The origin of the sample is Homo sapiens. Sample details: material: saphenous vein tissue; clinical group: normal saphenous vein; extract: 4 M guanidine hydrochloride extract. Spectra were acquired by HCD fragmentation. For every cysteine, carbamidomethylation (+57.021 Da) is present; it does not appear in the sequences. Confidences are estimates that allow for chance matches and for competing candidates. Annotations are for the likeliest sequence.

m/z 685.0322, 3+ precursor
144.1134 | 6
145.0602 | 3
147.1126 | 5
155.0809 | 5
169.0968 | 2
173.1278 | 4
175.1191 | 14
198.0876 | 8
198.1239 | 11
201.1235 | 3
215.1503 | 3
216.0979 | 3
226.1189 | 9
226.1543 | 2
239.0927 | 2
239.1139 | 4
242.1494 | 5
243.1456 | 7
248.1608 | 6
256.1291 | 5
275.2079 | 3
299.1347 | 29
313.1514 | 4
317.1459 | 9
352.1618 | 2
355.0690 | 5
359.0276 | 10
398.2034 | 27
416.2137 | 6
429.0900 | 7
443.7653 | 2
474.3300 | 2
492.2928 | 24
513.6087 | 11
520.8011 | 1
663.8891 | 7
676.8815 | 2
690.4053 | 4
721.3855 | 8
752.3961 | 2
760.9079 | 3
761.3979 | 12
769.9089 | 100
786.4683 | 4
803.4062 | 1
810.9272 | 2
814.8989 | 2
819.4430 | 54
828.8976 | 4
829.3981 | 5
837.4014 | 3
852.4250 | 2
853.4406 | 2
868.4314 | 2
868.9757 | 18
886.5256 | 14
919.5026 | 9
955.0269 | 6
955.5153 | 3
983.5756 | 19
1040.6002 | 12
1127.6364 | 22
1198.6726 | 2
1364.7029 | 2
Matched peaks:
175.12 → y1
786.47 → y6
721.39 → y12 2+
769.91 → y13 2+
819.44 → y14 2+
868.98 → y15 2+
919.50 → y16 2+
955.03 → y17 2+
145.06 → b1
216.10 → b2
317.15 → b3
416.21 → b4
853.44 → b9
760.91 → y13-H2O 2+
761.40 → y13-NH3 2+
810.93 → y14-NH3 2+
198.09 → b2-H2O
299.13 → b3-H2O
398.20 → b4-H2O
173.13 → int(TV-CO)
201.12 → int(TV)
Proposed peptide: (carb)-TATVVPPSGREEPCLLKR
Reliability: confident, 99%
Next best: none in contention
Calculated monoisotopic mass: 2052.0786 Da
Precursor mass error: -1.9 ppm
Backbone bonds with an ion: 9 of 17
Protein match: Filamin-A (FLNA, P21333)
Location: 1984-2001
Protein's organism: Homo sapiens
Measured neutral mass: 2052.075 Da